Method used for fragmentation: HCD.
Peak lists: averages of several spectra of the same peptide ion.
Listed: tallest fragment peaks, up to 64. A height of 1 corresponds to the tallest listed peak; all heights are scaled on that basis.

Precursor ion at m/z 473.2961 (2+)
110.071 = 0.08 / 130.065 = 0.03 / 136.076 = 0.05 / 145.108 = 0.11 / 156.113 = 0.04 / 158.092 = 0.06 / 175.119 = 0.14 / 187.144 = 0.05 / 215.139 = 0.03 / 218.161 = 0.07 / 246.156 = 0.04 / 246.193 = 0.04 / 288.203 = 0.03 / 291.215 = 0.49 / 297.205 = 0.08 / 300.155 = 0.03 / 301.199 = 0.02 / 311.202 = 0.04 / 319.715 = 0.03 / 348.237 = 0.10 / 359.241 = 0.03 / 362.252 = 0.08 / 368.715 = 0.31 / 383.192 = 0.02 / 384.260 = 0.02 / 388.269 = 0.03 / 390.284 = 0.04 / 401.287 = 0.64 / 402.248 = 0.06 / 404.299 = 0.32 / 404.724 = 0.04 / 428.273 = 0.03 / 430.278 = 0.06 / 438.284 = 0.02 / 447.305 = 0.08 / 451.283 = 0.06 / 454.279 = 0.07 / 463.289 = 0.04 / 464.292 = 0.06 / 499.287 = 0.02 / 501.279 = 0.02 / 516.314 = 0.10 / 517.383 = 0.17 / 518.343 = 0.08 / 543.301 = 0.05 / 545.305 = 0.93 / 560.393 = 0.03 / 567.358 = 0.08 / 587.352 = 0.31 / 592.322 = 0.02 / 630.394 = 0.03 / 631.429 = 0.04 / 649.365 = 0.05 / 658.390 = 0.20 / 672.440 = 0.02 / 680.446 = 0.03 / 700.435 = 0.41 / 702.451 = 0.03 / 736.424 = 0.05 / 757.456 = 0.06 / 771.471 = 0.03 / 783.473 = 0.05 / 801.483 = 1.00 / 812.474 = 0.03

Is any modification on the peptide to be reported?
Yes, it carries an iTRAQ 4-plex tag on the N-terminus.

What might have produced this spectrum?
* (itraq4)-TLADLIR: secure, 99%

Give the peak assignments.
whole tag (145.108), y1-NH3 (158.092), y1 (175.119), a1 (218.161), b1 (246.156), y2 (288.203), internal-LAD (300.155), b2 (359.241), y3-NH3 (384.260), y3 (401.287), b3 (430.278), p-H2O++ (464.292), y4-NH3 (499.287), y4 (516.314), b4 (545.305), y5 (587.352), a5 (630.394), b5 (658.390), y6 (700.435), b6 (771.471)

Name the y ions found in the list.
y1, y2, y3, y4, y5 and y6.

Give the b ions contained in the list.
b1, b2, b3, b4, b5 and b6.

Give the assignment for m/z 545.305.
It is b4 at m/z 545.305: the first 4 residues (TLAD), charge 1+.